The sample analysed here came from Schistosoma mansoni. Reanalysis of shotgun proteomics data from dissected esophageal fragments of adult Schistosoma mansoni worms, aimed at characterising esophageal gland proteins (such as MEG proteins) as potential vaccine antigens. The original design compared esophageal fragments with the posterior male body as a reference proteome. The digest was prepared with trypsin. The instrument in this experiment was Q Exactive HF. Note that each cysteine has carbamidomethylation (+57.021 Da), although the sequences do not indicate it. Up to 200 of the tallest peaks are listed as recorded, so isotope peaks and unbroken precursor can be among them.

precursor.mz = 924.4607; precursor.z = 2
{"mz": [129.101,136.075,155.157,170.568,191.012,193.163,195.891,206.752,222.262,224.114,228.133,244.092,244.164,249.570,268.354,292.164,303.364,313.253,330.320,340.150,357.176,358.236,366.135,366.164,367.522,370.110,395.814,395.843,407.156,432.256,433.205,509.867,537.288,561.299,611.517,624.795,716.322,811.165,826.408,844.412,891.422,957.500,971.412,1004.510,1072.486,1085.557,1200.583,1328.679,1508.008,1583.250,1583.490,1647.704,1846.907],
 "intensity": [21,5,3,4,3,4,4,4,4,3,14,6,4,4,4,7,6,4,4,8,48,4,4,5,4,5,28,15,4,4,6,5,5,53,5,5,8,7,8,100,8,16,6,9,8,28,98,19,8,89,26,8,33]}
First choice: INEYKDQLPADEREK
Probability correct: 99%
Modified residues: none | Calculated mass: 1846.9061 Da | Bonds covered: 9 of 14 | Source protein: Putative heat shock protein 70 (Hsp70) (A0A3Q0KK62) | Position in protein: 573-587 | Order not shown by the fragments: I1-N2, P9-D11, R13-K15
Marked peaks:
129.101  y1-H2O
136.075  imm(Y)
228.133  b2
244.092  internal NE
292.164  internal YK
340.150  b3-NH3
357.176  b3
407.156  internal NEY
432.256  y3
561.299  y4
826.408  y7-H2O
844.412  y7
891.422  b7
957.500  y8
1004.510  b8
1085.557  y9
1200.583  y10
1328.679  y11